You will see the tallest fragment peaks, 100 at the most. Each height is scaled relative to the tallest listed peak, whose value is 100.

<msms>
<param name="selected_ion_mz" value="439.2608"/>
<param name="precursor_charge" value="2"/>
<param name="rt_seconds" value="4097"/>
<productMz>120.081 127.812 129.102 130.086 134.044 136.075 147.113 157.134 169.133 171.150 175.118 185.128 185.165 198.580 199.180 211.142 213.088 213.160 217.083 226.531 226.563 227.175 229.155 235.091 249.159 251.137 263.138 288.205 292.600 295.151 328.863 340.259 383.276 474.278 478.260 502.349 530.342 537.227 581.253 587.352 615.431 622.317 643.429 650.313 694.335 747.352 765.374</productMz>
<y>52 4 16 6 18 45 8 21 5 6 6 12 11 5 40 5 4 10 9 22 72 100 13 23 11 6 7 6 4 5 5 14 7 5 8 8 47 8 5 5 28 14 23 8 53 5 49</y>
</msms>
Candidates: {"ILRFLSE": "likely, 80%"}
Interpreted peaks:
235.091	y2
227.175	b2
383.276	b3
530.342	b4
643.429	b5
217.083	y2-18
199.180	a2
502.349	a4
615.431	a5
120.081	Imm-F

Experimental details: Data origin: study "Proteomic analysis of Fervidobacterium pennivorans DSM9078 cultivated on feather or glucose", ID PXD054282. The sample is from Fervidobacterium pennivorans DSM 9078. Sample conditions: strain: DSM 9078; genome: CP003260. The digest was prepared with trypsin. The instrument was Orbitrap Exploris 480.